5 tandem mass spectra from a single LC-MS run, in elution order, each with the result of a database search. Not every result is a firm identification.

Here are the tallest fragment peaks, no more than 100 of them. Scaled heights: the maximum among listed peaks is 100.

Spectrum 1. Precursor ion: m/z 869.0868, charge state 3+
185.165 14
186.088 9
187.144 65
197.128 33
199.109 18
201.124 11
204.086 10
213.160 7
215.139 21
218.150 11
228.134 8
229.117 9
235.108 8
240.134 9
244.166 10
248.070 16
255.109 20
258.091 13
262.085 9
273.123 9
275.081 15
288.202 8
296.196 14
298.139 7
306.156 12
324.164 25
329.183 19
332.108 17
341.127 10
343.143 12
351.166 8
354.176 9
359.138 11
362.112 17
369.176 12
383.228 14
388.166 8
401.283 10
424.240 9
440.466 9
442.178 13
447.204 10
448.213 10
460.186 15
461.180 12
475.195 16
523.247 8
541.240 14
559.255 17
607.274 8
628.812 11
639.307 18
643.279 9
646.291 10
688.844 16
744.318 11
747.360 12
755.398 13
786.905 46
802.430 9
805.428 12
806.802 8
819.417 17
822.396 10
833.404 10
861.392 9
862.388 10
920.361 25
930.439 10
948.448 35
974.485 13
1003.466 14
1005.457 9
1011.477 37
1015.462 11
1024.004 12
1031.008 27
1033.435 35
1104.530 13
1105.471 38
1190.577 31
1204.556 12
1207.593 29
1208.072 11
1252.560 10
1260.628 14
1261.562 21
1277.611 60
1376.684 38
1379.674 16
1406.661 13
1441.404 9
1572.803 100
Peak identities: y2 288.20, y3 401.28, y7 948.45, y9 1190.58, y10 1277.61, y10(2+) 639.31, y11 1376.68, y11(2+) 688.84, y13 1572.80, y13(2+) 786.91, y17(2+) 1024.00, b2 199.11, b3 359.14, b4 460.19, b5 559.26, b6 646.29, b8 920.36, b9 1033.44, y7-18 930.44, b3-18 341.13, b4-18 442.18, b5-18 541.24, int. PVV 296.20, int. SC(cam)N 362.11, int. PVVS 383.23, int. C(cam)NI 388.17, int. VSC(cam)N 461.18, int. K(cam)EC(cam) 475.20
Top hit: TPC(cam)TVSC(cam)NIPVVSGK(cam)EC(cam)EEIIR (fair)

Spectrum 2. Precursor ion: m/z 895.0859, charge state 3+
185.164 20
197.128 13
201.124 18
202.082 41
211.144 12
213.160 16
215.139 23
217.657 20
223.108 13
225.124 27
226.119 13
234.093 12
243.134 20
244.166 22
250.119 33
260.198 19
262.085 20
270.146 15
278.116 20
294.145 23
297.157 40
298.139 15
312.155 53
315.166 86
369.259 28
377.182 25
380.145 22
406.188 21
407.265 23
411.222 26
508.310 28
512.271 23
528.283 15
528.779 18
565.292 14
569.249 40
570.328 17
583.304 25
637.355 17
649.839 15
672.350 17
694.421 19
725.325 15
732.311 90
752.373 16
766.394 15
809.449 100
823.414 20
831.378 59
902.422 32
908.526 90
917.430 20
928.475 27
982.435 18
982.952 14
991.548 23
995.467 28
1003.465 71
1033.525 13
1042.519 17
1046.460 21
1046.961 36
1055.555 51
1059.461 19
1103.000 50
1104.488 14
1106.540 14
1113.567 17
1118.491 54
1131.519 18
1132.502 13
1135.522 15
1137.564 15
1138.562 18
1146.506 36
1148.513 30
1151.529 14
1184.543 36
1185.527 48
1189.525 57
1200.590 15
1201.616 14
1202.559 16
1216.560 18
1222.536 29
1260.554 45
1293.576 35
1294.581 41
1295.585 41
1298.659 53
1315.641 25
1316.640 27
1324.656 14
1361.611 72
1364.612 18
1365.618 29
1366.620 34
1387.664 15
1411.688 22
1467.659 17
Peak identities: -
Top hit: unassigned

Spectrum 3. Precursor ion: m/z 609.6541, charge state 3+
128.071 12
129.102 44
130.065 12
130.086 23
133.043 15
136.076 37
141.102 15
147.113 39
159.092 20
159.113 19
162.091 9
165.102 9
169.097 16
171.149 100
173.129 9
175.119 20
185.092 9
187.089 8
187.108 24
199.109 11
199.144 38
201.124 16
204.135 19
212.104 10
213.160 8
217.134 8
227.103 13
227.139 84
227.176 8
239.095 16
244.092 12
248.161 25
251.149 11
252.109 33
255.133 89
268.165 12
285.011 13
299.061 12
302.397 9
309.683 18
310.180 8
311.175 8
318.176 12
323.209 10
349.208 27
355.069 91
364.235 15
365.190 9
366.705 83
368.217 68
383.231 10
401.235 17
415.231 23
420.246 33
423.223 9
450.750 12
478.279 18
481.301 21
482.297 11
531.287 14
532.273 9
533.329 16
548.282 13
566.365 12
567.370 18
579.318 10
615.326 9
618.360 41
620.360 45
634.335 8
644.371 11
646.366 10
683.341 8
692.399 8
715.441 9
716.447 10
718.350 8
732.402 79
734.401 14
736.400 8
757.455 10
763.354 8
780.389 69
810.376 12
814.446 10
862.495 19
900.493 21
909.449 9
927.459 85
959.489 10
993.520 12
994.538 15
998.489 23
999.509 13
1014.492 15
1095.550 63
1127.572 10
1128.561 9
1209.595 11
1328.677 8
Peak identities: y1 147.11, y2 248.16, y3 349.21, y4 420.25, y5 533.33, y6 620.36, y7 780.39, y8 927.46, y9 998.49, y10 1095.55, y10(2+) 548.28, y11 1209.60, b2 255.13, b3 368.22, b4 481.30, b5 618.36, b5(2+) 309.68, b6 732.40, b6(2+) 366.71, b7(2+) 415.23, b8 900.49, b8(2+) 450.75, y1-18 129.10, y1-17 130.09, y8-18 909.45, a2 227.14, int. PA-28 141.10, int. PA 169.10, int. SL-28 173.13, int. SL 201.12, int. NP 212.10, int. LL 227.18, int. LH 251.15, int. HN 252.11, int. LLH 364.24, int. LHN 365.19, int. LLHN 478.28, immonium C(cam) 133.04
Top hit: (+26)-VELLHNPAFC(cam)SLATTK (good)
Mods: an acetaldehyde adduct on the N-terminus and carbamidomethylation on C10
Calculated mass: 1825.9397 Da
Precursor mass error: +0.4 ppm
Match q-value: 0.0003

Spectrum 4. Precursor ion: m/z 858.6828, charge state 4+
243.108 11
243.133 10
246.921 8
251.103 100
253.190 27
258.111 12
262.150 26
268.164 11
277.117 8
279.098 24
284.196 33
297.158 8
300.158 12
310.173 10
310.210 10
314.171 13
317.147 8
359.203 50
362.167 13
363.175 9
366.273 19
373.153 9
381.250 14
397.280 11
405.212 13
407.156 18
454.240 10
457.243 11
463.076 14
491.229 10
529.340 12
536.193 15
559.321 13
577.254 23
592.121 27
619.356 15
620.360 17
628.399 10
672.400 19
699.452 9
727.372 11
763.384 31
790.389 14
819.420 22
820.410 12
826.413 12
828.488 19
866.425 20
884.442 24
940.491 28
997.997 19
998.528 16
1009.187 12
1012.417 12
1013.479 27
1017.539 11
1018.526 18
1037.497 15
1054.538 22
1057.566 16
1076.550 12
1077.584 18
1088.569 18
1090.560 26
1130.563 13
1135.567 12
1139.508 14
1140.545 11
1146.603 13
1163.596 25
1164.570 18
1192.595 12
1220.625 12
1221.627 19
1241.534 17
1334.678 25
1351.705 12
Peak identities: y2 262.15, y5 577.25, y12(2+) 727.37, y14(2+) 819.42, y16(2+) 940.49, y17(2+) 998.00, y18(2+) 1054.54, y20(2+) 1146.60, b2 279.10, b3 407.16, b4 536.19, b9 1139.51, y11-18 1334.68, a2 251.10, int. EIA 314.17, int. M(ox)NTK 491.23
Top hit: DYQELM(ox)NTKLALDLEIATYRTLLEGEESR with an M+1 precursor (good)
Mods: oxidation on M6
Calculated mass: 3429.6974 Da
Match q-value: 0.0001

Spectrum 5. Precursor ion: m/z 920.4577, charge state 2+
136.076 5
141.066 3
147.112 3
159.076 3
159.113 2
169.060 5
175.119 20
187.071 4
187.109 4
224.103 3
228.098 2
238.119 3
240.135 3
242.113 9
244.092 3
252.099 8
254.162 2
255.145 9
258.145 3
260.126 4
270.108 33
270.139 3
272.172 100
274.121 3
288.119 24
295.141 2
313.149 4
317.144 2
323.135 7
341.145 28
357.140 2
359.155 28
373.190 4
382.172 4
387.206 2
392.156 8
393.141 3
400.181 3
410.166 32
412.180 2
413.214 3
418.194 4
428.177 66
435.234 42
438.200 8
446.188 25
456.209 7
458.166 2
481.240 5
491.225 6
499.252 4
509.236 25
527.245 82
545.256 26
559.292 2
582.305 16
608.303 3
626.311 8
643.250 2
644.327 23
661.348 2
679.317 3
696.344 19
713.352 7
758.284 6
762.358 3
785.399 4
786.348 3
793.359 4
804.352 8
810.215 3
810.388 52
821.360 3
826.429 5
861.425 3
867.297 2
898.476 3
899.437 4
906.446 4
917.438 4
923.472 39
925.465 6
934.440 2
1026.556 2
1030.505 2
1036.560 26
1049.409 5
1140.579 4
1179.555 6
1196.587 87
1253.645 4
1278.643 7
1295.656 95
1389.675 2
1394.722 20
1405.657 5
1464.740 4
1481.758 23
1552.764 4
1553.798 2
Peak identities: y1 175.12, y2 272.17, y3 435.23, y4 582.31, y5 696.34, y6 810.39, y7 923.47, y8 1036.56, y9 1196.59, y10 1295.66, y11 1394.72, y12 1481.76, b2 187.07, b3 288.12, b4 359.16, b5 446.19, b6 545.26, b7 644.33, b8 804.35, b9 917.44, y2-18 254.16, y2-17 255.15, y5-17 679.32, y6-17 793.36, y7-17 906.45, y9-17 1179.56, y12-17 1464.74, b2-18 169.06, b3-18 270.11, b4-18 341.15, b5-18 428.18, b6-18 527.25, b7-18 626.31, b8-18 786.35, b9-18 899.44, a2 159.08, a3 260.13, a5 418.19, int. SV-28 159.11, int. SV 187.11, int. ASV-18 240.14, int. ASV 258.15, int. C(cam)L 274.12, int. GTAS 317.14, int. VC(cam)L 373.19, int. C(cam)LL 387.21, immonium Y 136.08
Top hit: (ac)-SGTASVVC(cam)LLNNFYPR (good)
Mods: acetylation on the N-terminus and carbamidomethylation on C8
Calculated mass: 1838.8985 Da
Precursor mass error: +1.3 ppm
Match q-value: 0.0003

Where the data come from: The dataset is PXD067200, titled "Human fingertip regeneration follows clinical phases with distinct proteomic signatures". The sample originates from Homo sapiens. Proteolysis was carried out with trypsin. The mass spectrometer was Q Exactive HF.